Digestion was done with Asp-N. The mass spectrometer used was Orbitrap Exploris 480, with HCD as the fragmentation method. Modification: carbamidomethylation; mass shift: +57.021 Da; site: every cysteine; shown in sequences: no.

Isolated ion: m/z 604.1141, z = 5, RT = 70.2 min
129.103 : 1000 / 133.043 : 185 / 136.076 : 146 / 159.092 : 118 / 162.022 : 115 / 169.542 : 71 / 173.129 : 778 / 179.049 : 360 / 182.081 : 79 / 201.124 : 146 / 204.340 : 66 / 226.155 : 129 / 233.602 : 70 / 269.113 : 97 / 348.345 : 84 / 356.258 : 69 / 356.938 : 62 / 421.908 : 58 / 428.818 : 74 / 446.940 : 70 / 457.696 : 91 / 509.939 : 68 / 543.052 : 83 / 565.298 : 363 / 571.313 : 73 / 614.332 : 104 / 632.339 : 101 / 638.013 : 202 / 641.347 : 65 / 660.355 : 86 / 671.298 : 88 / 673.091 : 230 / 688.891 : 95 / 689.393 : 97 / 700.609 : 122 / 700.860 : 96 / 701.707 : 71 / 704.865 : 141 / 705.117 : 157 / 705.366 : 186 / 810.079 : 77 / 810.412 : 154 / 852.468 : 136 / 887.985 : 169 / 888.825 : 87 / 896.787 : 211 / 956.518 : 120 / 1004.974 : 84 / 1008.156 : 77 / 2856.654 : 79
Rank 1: TVKPYCNEIHAQAQLWLKRDPKASY, 90%
PTMs: only the fixed ones | Chemical formula: C136H210N38O38S | Monoisotopic mass: 3015.5389 Da | Intensity explained: 44% | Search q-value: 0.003 | Neutral mass: 3015.534 Da | Cleavage: one end was not made by the enzyme | Order not fixed by the main ion series: T1-V2, P4-Y5, C6-I9, Q12-Q14, W16-D20, P21-A23
Interpreted peaks: 133.04 imm. C(cam), 136.08 imm. Y, 159.09 imm. W, 173.13 a2, 182.08 y1, 201.12 b2, 269.11 y2, 565.30 y5, 632.34 y10^2, 638.01 y16^3, 688.89 y11^2, 689.39 y11^2+i, 810.08 y20^3, 810.41 y20^3+i, 852.47 y14^2, 887.99 y15^2, 896.79 y22^3, 956.52 y16^2